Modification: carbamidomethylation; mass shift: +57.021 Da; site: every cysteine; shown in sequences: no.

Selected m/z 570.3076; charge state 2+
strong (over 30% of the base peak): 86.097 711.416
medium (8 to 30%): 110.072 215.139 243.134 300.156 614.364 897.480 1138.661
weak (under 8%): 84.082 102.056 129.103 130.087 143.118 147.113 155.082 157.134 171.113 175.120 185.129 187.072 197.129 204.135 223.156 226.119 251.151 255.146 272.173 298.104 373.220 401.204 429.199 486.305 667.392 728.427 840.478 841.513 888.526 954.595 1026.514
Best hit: LEGEPGALTPR
Conf.: 0.99
Competing matches: n/a
PTMs: none; Formula: C49H82N14O17; Mass error: +2.1 ppm; Matched intensity: 75%; Bonds covered: 8 of 10; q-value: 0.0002; Precursor neutral mass: 1138.601 Da; Residues the ladder does not order: L1-E2, G6-A7
Ions assigned: y7 = 711.416, imm. L/I = 86.097, y9 = 897.480, a2 = 215.139, b2 = 243.134, b3 = 300.156, y6 = 614.364, y1 = 175.120, imm. E = 102.056, int AL = 185.129, int EG = 187.072, y2 = 272.173, a4 = 401.204, int AL-CO = 157.134, y3 = 373.220, y2-NH3 = 255.146, b4 = 429.199, int PGA = 226.119, y4 = 486.305, int PG = 155.082

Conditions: Organism(s): Streptomyces rimosus subsp. rimosus. Conditions of this sample: material: cells. The sample was digested using trypsin. The data come from Q Exactive HF. Multiply charged fragments may be listed at their singly charged m/z, since the data were charge-deconvoluted.